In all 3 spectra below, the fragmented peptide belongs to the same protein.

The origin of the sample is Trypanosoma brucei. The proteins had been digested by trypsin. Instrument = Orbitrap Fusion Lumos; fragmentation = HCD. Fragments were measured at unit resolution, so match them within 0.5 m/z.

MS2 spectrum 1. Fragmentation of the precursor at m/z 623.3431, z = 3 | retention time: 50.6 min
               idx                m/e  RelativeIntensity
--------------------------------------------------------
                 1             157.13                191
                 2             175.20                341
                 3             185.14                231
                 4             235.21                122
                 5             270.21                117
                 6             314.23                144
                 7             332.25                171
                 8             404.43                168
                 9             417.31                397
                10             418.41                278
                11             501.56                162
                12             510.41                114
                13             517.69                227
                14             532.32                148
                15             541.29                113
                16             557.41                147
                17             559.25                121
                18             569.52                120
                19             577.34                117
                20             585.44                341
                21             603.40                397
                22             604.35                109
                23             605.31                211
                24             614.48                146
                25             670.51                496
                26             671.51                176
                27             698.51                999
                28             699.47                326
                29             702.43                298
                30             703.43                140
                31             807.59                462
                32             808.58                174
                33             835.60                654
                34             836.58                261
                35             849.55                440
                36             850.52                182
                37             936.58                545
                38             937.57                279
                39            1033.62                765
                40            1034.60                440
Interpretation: LRDSLLHPSFVADLER
Posterior probability: 99%
Fragment assignments:
ion	m/z
b6	698.51
y9	1033.62
b7	835.60
y8	936.58
a6	670.51
a7	807.59
y9 iso1	1034.60
y7	849.55
y3	417.31
y5	603.40
y1	175.20
b5	585.44
b6 iso1	699.47
y6	702.43
y8 iso1	937.57
b7 iso1	836.58
y9++	517.69
y1-H2O	157.13
y7 iso1	850.52
b9-H2O++	501.56
y4	532.32
a5	557.41
y6 iso1	703.43
b2	270.21
b9++	510.41
y5 iso1	604.35

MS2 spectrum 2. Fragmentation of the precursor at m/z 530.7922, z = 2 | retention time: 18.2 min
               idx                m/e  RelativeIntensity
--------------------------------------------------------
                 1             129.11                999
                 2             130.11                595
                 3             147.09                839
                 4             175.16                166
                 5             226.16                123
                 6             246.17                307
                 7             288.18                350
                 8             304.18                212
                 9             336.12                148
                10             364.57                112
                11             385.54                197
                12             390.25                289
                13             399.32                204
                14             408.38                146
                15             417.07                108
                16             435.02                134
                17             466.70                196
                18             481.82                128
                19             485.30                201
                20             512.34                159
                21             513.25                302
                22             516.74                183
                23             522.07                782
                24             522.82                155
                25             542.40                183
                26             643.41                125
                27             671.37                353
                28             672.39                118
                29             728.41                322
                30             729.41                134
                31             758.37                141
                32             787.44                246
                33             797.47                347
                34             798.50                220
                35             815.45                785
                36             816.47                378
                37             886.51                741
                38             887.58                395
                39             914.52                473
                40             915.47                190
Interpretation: RVTGAGEGSVK
Posterior probability: 99%
Fragment assignments:
ion	m/z
a1	129.11
y1	147.09
b9	815.45
prec-H2O++	522.07
b10	914.52
b9 iso1	816.47
b7	671.37
b8	728.41
y2	246.17
y4	390.25
y9-H2O or a9	787.44
b5	485.30
b10 iso1	915.47
b6	542.40
b9++	408.38
b8 iso1	729.41
a7	643.41
b7 iso1	672.39

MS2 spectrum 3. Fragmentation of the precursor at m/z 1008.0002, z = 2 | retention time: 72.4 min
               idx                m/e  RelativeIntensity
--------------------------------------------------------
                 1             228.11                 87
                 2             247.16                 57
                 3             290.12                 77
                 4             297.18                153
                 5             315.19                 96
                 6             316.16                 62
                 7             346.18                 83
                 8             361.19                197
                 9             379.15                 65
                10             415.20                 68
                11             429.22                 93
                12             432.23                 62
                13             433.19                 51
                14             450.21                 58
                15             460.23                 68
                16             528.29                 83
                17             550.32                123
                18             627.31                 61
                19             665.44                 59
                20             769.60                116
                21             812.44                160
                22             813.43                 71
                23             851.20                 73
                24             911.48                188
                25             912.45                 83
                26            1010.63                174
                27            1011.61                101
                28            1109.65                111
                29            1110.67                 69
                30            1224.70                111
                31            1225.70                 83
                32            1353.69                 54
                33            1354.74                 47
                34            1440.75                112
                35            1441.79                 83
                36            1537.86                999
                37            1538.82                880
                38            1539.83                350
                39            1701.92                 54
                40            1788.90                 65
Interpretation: GAVSYPSEDVVVFDEVFR
Posterior probability: 90%
Fragment assignments:
ion	m/z
y13	1537.86
y13 iso1	1538.82
y7	911.48
y8	1010.63
y6	812.44
b4-H2O	297.18
y4	550.32
y13++	769.60
y12	1440.75
y10	1224.70
y9	1109.65
y8 iso1	1011.61
b4	315.19
b3	228.11
y12 iso1	1441.79
y10 iso1	1225.70
y7 iso1	912.45
y14++	851.20
y6 iso1	813.43
y9 iso1	1110.67
b5-H2O	460.23
y5	665.44
a5	450.21
y11	1353.69
y11 iso1	1354.74

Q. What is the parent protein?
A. Uncharacterized protein (Tb04.2L9.800, Q581S8).

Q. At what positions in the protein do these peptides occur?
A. LRDSLLHPSFVADLER (265-280), GAVSYPSEDVVVFDEVFR (467-484), RVTGAGEGSVK (757-767).

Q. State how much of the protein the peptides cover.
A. 45 of 970 residues, which is 5%.